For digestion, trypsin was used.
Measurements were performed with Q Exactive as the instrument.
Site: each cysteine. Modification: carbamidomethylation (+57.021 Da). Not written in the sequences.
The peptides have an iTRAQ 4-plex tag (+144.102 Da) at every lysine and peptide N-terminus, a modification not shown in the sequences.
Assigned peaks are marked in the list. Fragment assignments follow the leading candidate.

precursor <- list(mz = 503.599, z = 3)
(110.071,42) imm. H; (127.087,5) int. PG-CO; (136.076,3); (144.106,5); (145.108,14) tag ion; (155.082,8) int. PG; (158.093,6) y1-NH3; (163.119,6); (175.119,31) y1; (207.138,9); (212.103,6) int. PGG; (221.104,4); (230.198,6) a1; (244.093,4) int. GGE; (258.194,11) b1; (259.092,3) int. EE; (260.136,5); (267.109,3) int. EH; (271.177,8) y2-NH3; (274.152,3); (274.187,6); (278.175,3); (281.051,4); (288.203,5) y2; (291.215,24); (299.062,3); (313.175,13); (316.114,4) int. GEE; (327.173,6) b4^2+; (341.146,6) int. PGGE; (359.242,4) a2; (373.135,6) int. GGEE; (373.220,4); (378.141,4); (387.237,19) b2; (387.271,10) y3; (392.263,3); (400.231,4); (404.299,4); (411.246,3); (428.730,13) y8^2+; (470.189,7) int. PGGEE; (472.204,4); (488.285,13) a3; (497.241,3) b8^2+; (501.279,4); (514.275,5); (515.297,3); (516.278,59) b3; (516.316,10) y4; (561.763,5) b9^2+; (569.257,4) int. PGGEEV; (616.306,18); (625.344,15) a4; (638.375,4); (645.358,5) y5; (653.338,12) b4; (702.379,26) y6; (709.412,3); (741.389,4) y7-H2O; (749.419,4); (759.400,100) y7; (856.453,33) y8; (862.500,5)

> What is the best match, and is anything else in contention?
{"LEEHPGGEEVLR": "99%"}